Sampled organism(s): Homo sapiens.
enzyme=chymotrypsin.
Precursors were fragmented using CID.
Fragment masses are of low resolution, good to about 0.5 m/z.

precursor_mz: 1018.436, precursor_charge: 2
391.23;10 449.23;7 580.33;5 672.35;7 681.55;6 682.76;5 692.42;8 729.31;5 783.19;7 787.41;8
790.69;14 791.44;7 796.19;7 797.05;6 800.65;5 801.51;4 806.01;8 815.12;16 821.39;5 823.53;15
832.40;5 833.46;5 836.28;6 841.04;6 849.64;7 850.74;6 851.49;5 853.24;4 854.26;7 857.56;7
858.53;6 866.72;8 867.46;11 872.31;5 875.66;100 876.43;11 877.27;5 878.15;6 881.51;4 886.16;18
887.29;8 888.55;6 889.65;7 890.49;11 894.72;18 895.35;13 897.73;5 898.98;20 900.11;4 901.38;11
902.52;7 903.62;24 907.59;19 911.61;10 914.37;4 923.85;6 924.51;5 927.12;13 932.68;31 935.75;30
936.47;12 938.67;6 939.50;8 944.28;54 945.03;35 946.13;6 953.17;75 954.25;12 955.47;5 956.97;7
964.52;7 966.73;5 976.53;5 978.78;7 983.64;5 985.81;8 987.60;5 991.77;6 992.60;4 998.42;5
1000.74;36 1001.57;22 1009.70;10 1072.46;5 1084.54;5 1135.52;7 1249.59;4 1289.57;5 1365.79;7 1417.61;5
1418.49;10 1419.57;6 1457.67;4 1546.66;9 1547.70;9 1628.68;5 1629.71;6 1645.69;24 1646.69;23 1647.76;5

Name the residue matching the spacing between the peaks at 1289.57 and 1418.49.
Observed 128.92, residue mass 129.04, matched to glutamate (E).

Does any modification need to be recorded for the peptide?
Yes. Present: carbamidomethylation on C5, carbamidomethylation on C12 and carbamidomethylation on C16.

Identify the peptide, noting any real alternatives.
- ATNPC(cam)KDNNGGC(cam)EQVC(cam)VL (99%)

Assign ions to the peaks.
y3 391.23 | b6 672.35 | y6-18 729.31 | b7 787.41 | b15^2+ 823.53 | y15^2+ 875.66 | y7-17 890.49 | b8 901.38 | b8 M+1 902.52 | b16^2+ 903.62 | y7 907.59 | y16^2+ 932.68 | b17^2+ 953.17 | y8 964.52 | b9-17 998.42 | precursor-18^2+ 1009.70 | b10 1072.46 | y10 1135.52 | y11 1249.59 | b12 1289.57 | b13 1418.49 | b13 M+1 1419.57 | b14 1546.66 | b14 M+1 1547.70 | b15-17 1628.68 | b15-17 M+1 1629.71 | b15 1645.69 | b15 M+1 1646.69